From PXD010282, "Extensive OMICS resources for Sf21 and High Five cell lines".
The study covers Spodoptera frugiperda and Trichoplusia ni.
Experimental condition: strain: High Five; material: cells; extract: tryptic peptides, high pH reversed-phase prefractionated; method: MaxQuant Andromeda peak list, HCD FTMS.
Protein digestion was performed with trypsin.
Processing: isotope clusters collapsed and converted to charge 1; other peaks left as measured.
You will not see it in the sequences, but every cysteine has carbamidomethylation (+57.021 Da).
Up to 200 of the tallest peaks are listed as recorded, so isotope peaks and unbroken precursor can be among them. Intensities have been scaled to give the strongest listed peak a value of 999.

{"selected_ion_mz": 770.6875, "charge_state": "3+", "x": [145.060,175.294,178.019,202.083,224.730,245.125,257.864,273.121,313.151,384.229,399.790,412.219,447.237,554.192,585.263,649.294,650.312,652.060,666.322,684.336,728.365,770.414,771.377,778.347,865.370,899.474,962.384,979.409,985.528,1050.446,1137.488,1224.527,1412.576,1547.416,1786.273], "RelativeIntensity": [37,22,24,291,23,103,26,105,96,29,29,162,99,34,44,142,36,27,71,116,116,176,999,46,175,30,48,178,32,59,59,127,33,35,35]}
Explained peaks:
447.237,y3
649.294,y5
778.347,y6
865.370,y7
979.409,y8
1050.446,y9
1137.488,y10
1224.527,y11
1412.576,y13
145.060,b2
202.083,b3
273.121,b4
585.263,b7
684.336,b8
962.384,y8-NH3
666.322,b8-H2O
245.125,a4
313.151,int(PTN)
412.219,int(PTNV)
Call: SGGAPTNVITSTSSANSESDNWK
Chance of being right: 99%
Modifications: none | Elemental formula: C94H148N28O40 | Calculated mass: 2309.0408 Da | Precursor error: -0.0 ppm | Bonds covered: 14 of 22 | Source protein: Nuclear pore complex protein Nup153 (LOC113506133, A0A7E5WVF1) | Position in protein: 614-636 | Protein's organism: Trichoplusia ni | Precursor neutral mass: 2309.041 Da